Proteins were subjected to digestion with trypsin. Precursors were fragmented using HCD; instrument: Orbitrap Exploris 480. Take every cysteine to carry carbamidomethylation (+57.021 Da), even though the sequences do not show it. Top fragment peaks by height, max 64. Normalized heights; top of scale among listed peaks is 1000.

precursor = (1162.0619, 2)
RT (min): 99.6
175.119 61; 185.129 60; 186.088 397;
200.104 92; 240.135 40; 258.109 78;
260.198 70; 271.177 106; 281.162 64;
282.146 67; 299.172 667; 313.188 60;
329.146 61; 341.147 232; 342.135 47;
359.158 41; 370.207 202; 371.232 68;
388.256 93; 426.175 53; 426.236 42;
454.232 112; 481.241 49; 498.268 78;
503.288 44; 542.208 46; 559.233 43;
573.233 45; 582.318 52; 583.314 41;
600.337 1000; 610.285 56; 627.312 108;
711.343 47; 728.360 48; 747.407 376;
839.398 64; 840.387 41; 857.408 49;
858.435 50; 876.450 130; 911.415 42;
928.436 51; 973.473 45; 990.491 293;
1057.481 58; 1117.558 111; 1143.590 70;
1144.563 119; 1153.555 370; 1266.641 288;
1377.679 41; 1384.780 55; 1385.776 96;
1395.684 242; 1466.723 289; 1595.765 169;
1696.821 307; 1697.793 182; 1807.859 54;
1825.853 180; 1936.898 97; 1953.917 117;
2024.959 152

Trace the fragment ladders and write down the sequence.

The precursor at m/z 1162.0619, charge 2+, has a neutral mass of 2322.109 Da.

y series, read from the C-terminus, beginning at water plus a proton (19.018):
y2 260.198: +241.180 = a gap that may be K + L/I (this step gives no order)
y3 388.256: +128.058 = Q
y4 503.288: +115.032 = D
y5 600.337: +97.049 = P
y6 747.407: +147.070 = F
y7 876.450: +129.043 = E
y8 990.491: +114.041 = N
y9 1153.555: +163.064 = Y
y10 1266.641: +113.086 = L/I
y11 1395.684: +129.043 = E
y12 1466.723: +71.039 = A
y13 1595.765: +129.042 = E
y14 1696.821: +101.056 = T
y15 1825.853: +129.032 = E
y16 1953.917: +128.064 = Q
y17 2024.959: +71.042 = A
Gap from the last y ion to MH+: 298.16 = a stretch of undetermined residues

With a proton (1.007) as the starting point, the b ladder from the N-terminus reads:
b2 186.088: +185.081 = a gap that may be A + N, or G + Q (this step gives no order)
b3 299.172: +113.084 = L/I
b4 370.207: +71.035 = A
b5 498.268: +128.061 = Q
b6 627.312: +129.044 = E
b7 728.360: +101.048 = T
b8 857.408: +129.048 = E
b9 928.436: +71.028 = A
b10 1057.481: +129.045 = E

Partial sequence: <gap 185.081>LAQETEAELYNEFPDQ<gap 241.180>. Read L as L or I.

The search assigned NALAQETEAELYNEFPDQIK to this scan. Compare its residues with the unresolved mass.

NA accounts for the 185.081 gap (calc. 185.080).
IK accounts for the 241.180 gap (calc. 241.179).
The whole peptide comes to 2322.102 Da, against 2322.109 measured.

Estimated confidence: very high, 99%
Explained peaks: 260.198 y2 | 388.256 y3 | 503.288 y4 | 600.337 y5 | 747.407 y6 | 876.450 y7 | 990.491 y8 | 1153.555 y9 | 1266.641 y10 | 1395.684 y11 | 1466.723 y12 | 1595.765 y13 | 1696.821 y14 | 1825.853 y15 | 1953.917 y16 | 2024.959 y17 | 186.088 b2 | 299.172 b3 | 370.207 b4 | 498.268 b5 | 627.312 b6 | 728.360 b7 | 857.408 b8 | 928.436 b9 | 1057.481 b10 | 371.232 y3-NH3 | 583.314 y5-NH3 | 858.435 y7-H2O | 973.473 y8-NH3 | 1377.679 y11-H2O | 1807.859 y15-H2O | 1936.898 y16-NH3 | 281.162 b3-H2O | 282.146 b3-NH3 | 481.241 b5-NH3 | 610.285 b6-NH3 | 839.398 b8-H2O | 911.415 b9-NH3 | 271.177 a3 | 185.129 int AL | 200.104 int AQ | 258.109 int QE | 313.188 int LAQ | 329.146 int AQE | 341.147 int PDQ | 359.158 int QET | 454.232 int PDQI